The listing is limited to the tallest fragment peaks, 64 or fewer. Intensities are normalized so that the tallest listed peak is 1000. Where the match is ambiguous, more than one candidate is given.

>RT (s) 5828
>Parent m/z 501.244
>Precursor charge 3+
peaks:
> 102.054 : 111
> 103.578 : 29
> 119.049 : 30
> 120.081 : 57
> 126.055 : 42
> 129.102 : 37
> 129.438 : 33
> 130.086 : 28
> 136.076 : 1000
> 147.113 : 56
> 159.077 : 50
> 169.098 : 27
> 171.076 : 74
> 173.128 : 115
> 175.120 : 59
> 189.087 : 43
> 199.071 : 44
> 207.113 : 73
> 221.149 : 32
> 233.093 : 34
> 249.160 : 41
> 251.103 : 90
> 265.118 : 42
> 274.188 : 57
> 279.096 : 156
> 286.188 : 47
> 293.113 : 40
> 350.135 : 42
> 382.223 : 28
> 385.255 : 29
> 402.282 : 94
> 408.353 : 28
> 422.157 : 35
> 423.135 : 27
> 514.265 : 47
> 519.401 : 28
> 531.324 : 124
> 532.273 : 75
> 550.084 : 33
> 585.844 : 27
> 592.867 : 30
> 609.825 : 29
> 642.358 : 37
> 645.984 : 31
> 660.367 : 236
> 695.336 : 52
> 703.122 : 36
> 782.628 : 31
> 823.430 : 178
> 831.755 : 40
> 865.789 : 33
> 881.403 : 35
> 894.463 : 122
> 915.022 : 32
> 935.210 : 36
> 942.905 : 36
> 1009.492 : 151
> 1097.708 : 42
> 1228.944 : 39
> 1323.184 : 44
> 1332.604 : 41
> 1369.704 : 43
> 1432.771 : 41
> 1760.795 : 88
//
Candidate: ESIYDAYEEVRK
Certainty: confident, 99%
Modified residues: none | Matched intensity: 61% | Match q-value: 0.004 | Organism: Mytilus galloprovincialis | Neutral mass: 1500.710 Da
Assignments: 136.076 (immonium Y), 660.367 (y5), 823.430 (y6), 279.096 (int YD), 1009.492 (y8), 531.324 (y4), 894.463 (y7), 102.054 (a1), 402.282 (y3), 251.103 (int YD-CO), 147.113 (y1), 286.188 (y2-NH3), 514.265 (int EEVR), 199.071 (b2-H2O), 189.087 (a2), 350.135 (int YDA), 265.118 (int YE-CO), 293.113 (int YE), 129.102 (y1-H2O), 642.358 (y5-H2O), 422.157 (int YEE), 385.255 (y3-NH3), 130.086 (y1-NH3)

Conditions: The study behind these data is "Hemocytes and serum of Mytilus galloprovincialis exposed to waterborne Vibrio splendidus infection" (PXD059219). The material is from Mytilus galloprovincialis. Hemolymph pools centrifuged into hemocytes and serum; urea/thiourea/CHAPS lysis, acetone precipitation, TCEP/IAA, trypsin digestion; TMT-10plex labelling (5 control, 5 infected), high-pH reversed-phase fractionation into 8 fractions; nanoLC-MS/MS on LTQ-Orbitrap Elite. Sample details: run type: fraction series; material: hemocytes; tmt mix: 5 control and 5 Vibrio splendidus infected pools; fraction: high pH fraction 1. The peptides result from digestion with trypsin. Spectra were acquired on LTQ Orbitrap Elite.